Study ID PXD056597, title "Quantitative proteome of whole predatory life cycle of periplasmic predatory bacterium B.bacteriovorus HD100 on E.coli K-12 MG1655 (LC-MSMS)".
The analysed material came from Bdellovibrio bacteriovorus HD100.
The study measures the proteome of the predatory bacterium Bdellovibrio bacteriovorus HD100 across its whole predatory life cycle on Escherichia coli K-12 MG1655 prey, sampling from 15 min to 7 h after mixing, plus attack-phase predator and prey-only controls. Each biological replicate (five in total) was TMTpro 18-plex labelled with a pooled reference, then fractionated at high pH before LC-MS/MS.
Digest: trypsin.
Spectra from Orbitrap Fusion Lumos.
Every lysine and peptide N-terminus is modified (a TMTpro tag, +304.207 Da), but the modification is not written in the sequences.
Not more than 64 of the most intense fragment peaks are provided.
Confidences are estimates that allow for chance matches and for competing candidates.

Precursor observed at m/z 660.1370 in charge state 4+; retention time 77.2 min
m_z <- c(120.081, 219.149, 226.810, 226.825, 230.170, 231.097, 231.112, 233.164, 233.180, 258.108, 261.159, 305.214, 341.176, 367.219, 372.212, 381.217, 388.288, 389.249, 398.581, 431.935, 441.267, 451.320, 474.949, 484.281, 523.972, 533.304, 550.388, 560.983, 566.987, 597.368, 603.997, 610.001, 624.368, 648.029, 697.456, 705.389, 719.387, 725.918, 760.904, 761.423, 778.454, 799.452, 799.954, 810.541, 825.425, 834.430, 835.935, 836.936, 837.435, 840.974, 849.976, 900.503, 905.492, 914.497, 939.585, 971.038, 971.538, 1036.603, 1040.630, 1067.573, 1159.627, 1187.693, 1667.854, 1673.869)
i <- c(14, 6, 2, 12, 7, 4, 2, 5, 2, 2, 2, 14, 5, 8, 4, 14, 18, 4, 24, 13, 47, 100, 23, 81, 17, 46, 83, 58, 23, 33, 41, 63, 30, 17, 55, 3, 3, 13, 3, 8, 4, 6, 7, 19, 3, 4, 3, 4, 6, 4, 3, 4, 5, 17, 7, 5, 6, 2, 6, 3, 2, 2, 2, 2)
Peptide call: FATHKQEFTELFVK (confident, 99%)
Modifications: only the fixed ones; Elemental formula: C106[13C]21H196N22[15N]6O31; Explained intensity: 73%; Bonds covered: 11 of 13; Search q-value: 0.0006; Protein match: Large ribosomal subunit protein bL21 (rplU, Q6MGS3); Residues: 85-98; Neutral mass: 2636.519 Da; Stretches of unproven order: F1-T3
What each peak is: immonium F = 120.081 | internal TE = 231.097 | internal LF-CO = 233.164 | internal QE = 258.108 | internal LF = 261.159 | intact tag = 305.214 | b4-H2O 2+ = 372.212 | b4 2+ = 381.217 | b5 3+ = 398.581 | b6 3+ = 441.267 | y1 = 451.320 | b7 3+ = 484.281 | b8 3+ = 533.304 | y2 = 550.388 | b9 3+ = 566.987 | b5 2+ = 597.368 | b10 3+ = 610.001 | b3 = 624.368 | y3 = 697.456 | b7 2+ = 725.918 | b4 = 761.423 | b8 2+ = 799.452 | b8 2+ isotope = 799.954 | y4 = 810.541 | b9-H2O 2+ = 840.974 | b9 2+ = 849.976 | b10-H2O 2+ = 905.492 | b10 2+ = 914.497 | y5 = 939.585 | b11 2+ = 971.038 | b11 2+ isotope = 971.538 | y6 = 1040.630 | y7 = 1187.693